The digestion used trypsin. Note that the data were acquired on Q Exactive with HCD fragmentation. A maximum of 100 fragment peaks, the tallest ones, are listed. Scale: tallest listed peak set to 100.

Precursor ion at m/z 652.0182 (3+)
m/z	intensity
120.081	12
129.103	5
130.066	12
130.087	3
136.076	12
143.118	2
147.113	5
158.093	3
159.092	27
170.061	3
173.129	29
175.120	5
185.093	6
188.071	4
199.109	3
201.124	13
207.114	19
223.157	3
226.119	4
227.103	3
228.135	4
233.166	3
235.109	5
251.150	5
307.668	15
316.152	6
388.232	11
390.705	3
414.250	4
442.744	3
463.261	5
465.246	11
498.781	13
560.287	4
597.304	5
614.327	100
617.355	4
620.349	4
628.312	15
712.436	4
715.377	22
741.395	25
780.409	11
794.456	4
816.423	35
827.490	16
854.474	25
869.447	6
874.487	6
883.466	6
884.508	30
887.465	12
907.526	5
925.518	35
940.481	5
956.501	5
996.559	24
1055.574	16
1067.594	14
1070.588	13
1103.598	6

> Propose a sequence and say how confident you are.
DVLHYLIAAAATTPEVNR (high)

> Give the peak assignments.
136.08 [imm(Y)] | 158.09 [y1-NH3] | 175.12 [y1] | 199.11 [int(TP)] | 223.16 [int(LH-CO)] | 227.10 [int(PE)] | 251.15 [int(LH)] | 307.67 [y5++] | 388.23 [y3] | 463.26 [b8++] | 465.25 [b4] | 498.78 [b9++] | 597.30 [y5-NH3] | 614.33 [y5] | 620.35 [b12++] | 628.31 [b5] | 715.38 [y6] | 741.40 [b6] | 816.42 [y7] | 854.47 [b7] | 869.45 [y8-H2O] | 887.47 [y8] | 925.52 [b8] | 940.48 [y9-H2O] | 996.56 [b9] | 1067.59 [b10]

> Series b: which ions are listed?
b4, b5, b6, b7, b8, b9, b10 and b12.

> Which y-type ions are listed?
y1, y3, y5, y6, y7 and y8.

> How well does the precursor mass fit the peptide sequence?
With a calculated m/z of 652.0179, the error comes to +0.4 ppm.

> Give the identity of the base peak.
The ion observed at m/z 614.327 is y5. It represents the last 5 residues (PEVNR), charge 1+.